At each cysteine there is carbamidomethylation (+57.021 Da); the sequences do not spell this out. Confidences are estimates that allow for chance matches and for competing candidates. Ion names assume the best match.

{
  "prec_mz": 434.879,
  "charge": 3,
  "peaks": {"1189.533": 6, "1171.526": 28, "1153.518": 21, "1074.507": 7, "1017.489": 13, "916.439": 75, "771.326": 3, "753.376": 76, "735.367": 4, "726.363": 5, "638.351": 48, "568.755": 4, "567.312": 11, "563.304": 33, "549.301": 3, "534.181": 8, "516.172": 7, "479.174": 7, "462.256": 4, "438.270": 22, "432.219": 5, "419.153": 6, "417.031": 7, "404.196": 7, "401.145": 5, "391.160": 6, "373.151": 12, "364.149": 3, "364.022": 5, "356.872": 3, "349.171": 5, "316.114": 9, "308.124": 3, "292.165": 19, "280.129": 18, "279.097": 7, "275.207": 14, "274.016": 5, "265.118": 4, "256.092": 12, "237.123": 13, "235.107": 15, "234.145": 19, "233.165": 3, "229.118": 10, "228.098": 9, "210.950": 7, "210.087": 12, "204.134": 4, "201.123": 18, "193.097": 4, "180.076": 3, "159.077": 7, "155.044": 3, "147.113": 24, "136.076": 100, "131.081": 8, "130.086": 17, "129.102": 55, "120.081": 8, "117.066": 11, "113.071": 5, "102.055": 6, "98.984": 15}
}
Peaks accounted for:
147.113  y1
275.207  y2
438.270  y3
567.312  y4
638.351  y5
753.376  y6
916.439  y7
1017.489  y8
1074.507  y9
1189.533  y10
229.118  b2
129.102  y1-H2O
130.086  y1-NH3
549.301  y4-H2O
735.367  y6-H2O
1171.526  y10-H2O
201.123  a2
131.081  int GT-CO
159.077  int GT
237.123  int TY-CO
265.118  int TY
279.097  int YD
292.165  int YK
316.114  int DAE
364.149  int AEY
479.174  int YDAE
102.055  E immonium
136.076  Y immonium
Best hit: LS[Formyl]GTYDAEYKK [50%]; or [Formyl]-LSGTYDAEYKK [40%]

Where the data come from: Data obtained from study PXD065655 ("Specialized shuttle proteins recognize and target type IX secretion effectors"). Source organism: Flavobacterium johnsoniae. Experimental condition: strain: CJ1827 (streptomycin-resistant derivative of ATCC 17061); material: cell lysate; medium: Casitone Yeast Extract (CYE); extract: anti-GFP co-immunoprecipitation after DSSO cross-linking. The protease used was trypsin. Instrument used: Q Exactive Plus. Where isotope peaks gave a fragment's charge, it was converted to its singly charged m/z.